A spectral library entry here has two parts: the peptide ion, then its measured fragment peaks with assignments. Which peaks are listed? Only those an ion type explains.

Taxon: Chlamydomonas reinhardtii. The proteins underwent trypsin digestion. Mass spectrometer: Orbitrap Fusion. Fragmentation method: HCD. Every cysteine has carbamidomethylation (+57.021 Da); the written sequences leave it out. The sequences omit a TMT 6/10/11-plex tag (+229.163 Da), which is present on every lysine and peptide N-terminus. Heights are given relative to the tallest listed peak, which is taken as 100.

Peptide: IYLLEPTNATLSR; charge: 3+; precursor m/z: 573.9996
102.055 17 (imm E) / 136.075 5 (imm Y) / 171.113 9 (internal-PT-CO) / 175.119 6 (y1) / 181.097 3 (internal-PT-H2O) / 199.108 7 (internal-PT) / 230.170 7 (cleaved tag) / 243.134 5 (internal-LE) / 245.123 3 (y2-NH3) / 262.151 5 (y2)
295.141 4 (internal-PTN-H2O) / 313.151 5 (internal-PTN) / 315.259 3 (a1) / 343.254 14 (b1) / 375.235 7 (y3) / 384.191 3 (internal-PTNA) / 421.725 6 (y8-NH3++) / 430.236 23 (y8++) / 476.286 16 (y4) / 478.324 2 (a2)
506.318 40 (b2) / 547.321 18 (y5) / 591.410 8 (a3) / 619.403 100 (b3) / 643.356 3 (y6-H2O) / 644.344 4 (y6-NH3) / 661.364 42 (y6) / 732.487 66 (b4) / 744.401 5 (y7-H2O) / 745.390 4 (y7-NH3)
762.412 37 (y7) / 833.531 8 (a5) / 841.453 17 (y8-H2O) / 859.464 82 (y8) / 861.529 78 (b5) / 970.505 5 (y9-H2O) / 988.509 10 (y9)
Chance of being right: 0.99

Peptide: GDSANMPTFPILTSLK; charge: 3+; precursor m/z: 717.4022
104.053 10 (imm M) / 120.081 43 (imm F) / 171.113 6 (internal-PT-CO) / 181.097 16 (internal-PT-H2O) / 183.149 26 (internal-PI-CO) / 199.108 6 (internal-PT) / 211.144 22 (internal-PI) / 230.171 11 (cleaved tag) / 324.229 12 (internal-PIL) / 376.275 43 (y1)
489.361 35 (y2) / 500.835 6 (y7++) / 560.288 10 (b4) / 576.394 42 (y3) / 646.341 6 (a5) / 659.436 5 (y4-H2O) / 674.330 64 (b5) / 677.438 76 (y4) / 772.523 6 (y5-H2O) / 777.379 19 (a6)
790.527 48 (y5) / 805.371 100 (b6) / 903.606 9 (y6) / 982.648 8 (y7-H2O) / 985.458 40 (b8-H2O) / 1000.662 63 (y7) / 1003.464 26 (b8) / 1122.541 10 (a9) / 1132.535 10 (b9-H2O) / 1150.541 45 (b9)
1360.690 6 (b11)
Chance of being right: 0.99

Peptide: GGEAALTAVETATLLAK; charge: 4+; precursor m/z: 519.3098
230.170 18 (cleaved tag) / 280.702 10 (y3++) / 376.275 52 (y1) / 401.203 8 (internal-TAVE) / 447.313 100 (y2) / 544.292 25 (b4) / 560.401 63 (y3) / 615.330 86 (b5) / 728.417 34 (b6) / 774.528 18 (y5)
900.500 18 (b8) / 999.583 14 (b9)
Chance of being right: 0.99

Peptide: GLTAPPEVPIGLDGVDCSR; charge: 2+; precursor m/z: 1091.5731
175.119 5 (y1) / 227.101 2 (internal-PE) / 230.171 11 (cleaved tag) / 259.196 2 (a1) / 262.150 2 (y2) / 287.192 13 (b1) / 324.157 5 (internal-PPE) / 326.171 2 (internal-PEV) / 372.281 13 (a2) / 400.276 24 (b2)
405.156 3 (y3-NH3) / 422.182 30 (y3) / 473.330 9 (a3) / 483.313 6 (b3-H2O) / 501.324 63 (b3) / 520.183 2 (y4-NH3) / 537.211 4 (y4) / 544.366 25 (a4) / 554.351 14 (b4-H2O) / 572.361 100 (b4)
669.413 9 (b5) / 676.270 2 (y6-NH3) / 693.300 75 (y6) / 805.898 23 (y15++) / 808.328 5 (y7) / 867.511 3 (a7) / 895.510 24 (b7) / 921.418 3 (y8) / 966.581 6 (a8) / 978.429 10 (y9)
994.580 31 (b8) / 1082.569 8 (precursor-H2O++) / 1171.546 4 (y11-NH3) / 1188.570 46 (y11) / 1204.724 3 (b10) / 1287.643 11 (y12) / 1416.691 4 (y13) / 1489.841 6 (b13) / 1513.733 10 (y14) / 1593.762 3 (y15-NH3)
1610.789 21 (y15)
Chance of being right: 0.99